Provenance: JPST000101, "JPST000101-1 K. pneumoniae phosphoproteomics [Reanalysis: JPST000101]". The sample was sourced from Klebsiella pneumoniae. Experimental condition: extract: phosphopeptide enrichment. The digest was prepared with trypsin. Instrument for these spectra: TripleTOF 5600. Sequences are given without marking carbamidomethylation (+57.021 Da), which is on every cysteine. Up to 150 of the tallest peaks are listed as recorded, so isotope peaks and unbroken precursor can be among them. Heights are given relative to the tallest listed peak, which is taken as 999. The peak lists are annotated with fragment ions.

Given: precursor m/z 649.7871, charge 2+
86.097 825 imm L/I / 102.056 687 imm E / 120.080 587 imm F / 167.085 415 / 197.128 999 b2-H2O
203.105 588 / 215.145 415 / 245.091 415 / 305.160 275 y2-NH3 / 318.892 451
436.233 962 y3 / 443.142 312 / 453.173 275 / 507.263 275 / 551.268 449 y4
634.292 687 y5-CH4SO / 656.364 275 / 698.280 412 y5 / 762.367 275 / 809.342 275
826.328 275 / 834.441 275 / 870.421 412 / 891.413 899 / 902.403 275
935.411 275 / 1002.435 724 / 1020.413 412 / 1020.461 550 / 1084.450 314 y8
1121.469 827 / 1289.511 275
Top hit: LTEEQM(+15.99)DNFR
Match confidence: 0.90
Mods: oxidation on M6 | Calculated monoisotopic mass: 1297.5609 Da | Error: -0.9 ppm | Share of listed intensity explained: 40% | Backbone bonds with an ion: 4 of 9 | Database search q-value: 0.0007 | Residues the ladder does not order: L1-T2, E3-Q5, N8-R10